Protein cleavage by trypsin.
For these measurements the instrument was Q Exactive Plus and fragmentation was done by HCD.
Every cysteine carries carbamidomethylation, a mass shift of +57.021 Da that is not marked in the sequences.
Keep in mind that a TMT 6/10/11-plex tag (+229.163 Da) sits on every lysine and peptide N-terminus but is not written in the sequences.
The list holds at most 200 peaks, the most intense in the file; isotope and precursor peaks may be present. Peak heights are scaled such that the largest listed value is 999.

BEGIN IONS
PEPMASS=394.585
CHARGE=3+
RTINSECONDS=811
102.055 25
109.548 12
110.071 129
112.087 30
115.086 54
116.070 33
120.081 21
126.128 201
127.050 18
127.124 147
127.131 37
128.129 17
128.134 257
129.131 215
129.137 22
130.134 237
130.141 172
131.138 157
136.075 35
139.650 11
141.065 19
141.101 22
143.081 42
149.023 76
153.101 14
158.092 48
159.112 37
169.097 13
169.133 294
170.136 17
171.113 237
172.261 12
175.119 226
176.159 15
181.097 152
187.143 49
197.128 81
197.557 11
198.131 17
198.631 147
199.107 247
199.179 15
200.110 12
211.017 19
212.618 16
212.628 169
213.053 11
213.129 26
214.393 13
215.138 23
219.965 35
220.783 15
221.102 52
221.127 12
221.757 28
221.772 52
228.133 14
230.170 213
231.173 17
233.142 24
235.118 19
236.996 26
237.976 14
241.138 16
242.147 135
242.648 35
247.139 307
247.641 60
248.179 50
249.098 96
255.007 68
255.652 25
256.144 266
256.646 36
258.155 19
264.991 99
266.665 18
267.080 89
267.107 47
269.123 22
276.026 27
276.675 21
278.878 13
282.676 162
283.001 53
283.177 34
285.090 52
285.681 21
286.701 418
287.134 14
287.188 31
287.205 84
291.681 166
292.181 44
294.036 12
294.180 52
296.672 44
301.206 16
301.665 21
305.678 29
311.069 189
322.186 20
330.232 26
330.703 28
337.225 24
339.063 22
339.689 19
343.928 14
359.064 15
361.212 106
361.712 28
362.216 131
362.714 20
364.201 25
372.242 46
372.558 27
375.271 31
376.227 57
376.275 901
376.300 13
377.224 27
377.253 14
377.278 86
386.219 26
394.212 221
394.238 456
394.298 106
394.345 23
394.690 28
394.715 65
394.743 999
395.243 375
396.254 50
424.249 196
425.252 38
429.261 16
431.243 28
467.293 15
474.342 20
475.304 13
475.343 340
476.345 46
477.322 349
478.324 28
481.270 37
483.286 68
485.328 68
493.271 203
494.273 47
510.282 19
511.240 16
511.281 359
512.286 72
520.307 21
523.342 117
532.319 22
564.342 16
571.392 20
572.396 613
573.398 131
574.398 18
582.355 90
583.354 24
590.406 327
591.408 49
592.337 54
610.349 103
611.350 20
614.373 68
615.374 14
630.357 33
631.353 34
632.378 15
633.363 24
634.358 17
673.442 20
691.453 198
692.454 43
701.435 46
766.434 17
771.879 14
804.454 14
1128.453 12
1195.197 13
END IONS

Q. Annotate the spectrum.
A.
110.071	imm H
126.128	reporter ion
127.124	reporter ion
127.131	reporter ion
128.129	reporter ion
128.134	reporter ion
129.131	reporter ion
129.137	reporter ion
130.134	reporter ion
130.141	reporter ion
131.138	reporter ion
169.133	internal VP-CO
170.136	internal VP-CO 13C
197.128	internal VP
198.131	internal VP 13C
212.628	b2 2+
213.129	b2 2+ 13C
230.170	intact tag
231.173	intact tag 13C
247.139	b3-H2O 2+
247.641	b3-H2O 2+ 13C
256.144	b3 2+
256.646	b3 2+ 13C
286.701	y3 2+
287.188	b1
287.205	y3 2+ 13C
296.672	b4-H2O 2+
305.678	b4 2+
376.275	y1
396.254	a2
424.249	b2
425.252	b2 13C
475.343	y2
476.345	y2 13C
483.286	a3
493.271	b3-H2O
494.273	b3-H2O 13C
511.281	b3
512.286	b3 13C
572.396	y3
573.398	y3 13C
574.398	y3 13C2
582.355	a4
583.354	a4 13C
592.337	b4-H2O
610.349	b4
611.350	b4 13C

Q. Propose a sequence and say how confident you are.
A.
#1 GHSVPVK: 98%

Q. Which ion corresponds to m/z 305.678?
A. The ion observed at m/z 305.678 is b4 2+. It represents the first 4 residues (GHSV), charge 2+.

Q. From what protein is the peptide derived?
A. Glycolate oxidase iron-sulfur subunit (DQK91_10495, A0A6P1ZFR7), residues 410 to 416.